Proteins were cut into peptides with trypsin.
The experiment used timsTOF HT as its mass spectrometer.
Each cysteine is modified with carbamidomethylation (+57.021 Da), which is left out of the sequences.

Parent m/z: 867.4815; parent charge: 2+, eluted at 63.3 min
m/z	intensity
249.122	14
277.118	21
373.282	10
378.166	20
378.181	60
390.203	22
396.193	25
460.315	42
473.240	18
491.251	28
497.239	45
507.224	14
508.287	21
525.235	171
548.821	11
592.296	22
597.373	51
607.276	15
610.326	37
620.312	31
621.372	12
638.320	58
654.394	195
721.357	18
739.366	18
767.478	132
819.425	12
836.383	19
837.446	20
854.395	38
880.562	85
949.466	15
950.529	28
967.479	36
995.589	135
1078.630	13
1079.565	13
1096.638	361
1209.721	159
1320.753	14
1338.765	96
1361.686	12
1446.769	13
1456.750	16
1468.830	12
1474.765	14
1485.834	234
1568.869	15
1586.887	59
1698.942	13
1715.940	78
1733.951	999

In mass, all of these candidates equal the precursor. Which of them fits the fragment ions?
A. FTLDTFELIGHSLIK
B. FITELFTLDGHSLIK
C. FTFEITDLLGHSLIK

Best fit: C
The matched b and y ions number 13 for A, 8 for B and 22 for C.

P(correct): 99%
Peak identities:
- 249.122: b2+
- 277.118: int FE
- 373.282: y3+
- 378.166: int TFE
- 378.181: b3-H2O+
- 390.203: int FEI
- 396.193: b3+
- 460.315: y4+
- 491.251: int TFEI
- 497.239: a4+
- 507.224: b4-H2O+
- 525.235: b4+
- 548.821: y10++
- 597.373: y5+
- 610.326: a5+
- 620.312: b5-H2O+
- 638.320: b5+
- 654.394: y6+
- 721.357: b6-H2O+
- 739.366: b6+
- 767.478: y7+
- 836.383: b7-H2O+
- 854.395: b7+
- 880.562: y8+
- 949.466: b8-H2O+
- 967.479: b8+
- 995.589: y9+
- 1078.630: y10-H2O+
- 1096.638: y10+
- 1209.721: y11+
- 1320.753: y12-H2O+
- 1338.765: y12+
- 1361.686: b12+
- 1446.769: a13+
- 1456.750: b13-H2O+
- 1474.765: b13+
- 1485.834: y13+
- 1568.869: y14-H2O+
- 1586.887: y14+
- 1733.951: precursor+